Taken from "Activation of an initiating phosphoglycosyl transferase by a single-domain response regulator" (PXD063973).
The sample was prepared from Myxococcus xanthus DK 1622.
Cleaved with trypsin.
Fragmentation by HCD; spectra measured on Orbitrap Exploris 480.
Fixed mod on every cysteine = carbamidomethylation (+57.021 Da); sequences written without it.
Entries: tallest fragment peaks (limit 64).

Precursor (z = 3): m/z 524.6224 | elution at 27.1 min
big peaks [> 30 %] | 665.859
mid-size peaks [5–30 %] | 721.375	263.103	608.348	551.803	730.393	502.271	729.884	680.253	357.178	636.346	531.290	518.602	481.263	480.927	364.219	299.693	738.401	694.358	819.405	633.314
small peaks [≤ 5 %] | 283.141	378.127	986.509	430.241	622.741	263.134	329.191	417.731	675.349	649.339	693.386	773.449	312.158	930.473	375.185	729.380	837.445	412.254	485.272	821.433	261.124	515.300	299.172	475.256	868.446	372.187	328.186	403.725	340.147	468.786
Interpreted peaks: 329.19 (y3 +PGR) | 299.69 (y5 2+ +LR) | 364.22 (y6 2+ +E) | 502.27 (y8 2+ +FE) | 551.80 (y9 2+ +V) | 608.35 (y10 2+ +I) | 665.86 (y11 2+ +D) | 729.88 (y12 2+ +Q) | 357.18 (b3 +LQD) | 986.51 (y8-NH3) | 721.38 (y12-NH3 2+) | 340.15 (b3-NH3) | 328.19 (int. DIV) | 475.26 (int. DIVF)
Shortlist: {"LQDIVFEELRPGR": 0.99}
Elemental formula: C70H114N20O21
Explained intensity: 55%
Bonds covered: 8 of 12
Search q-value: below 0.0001
Stretches of unproven order: F6-E7, L9-R10, P11-R13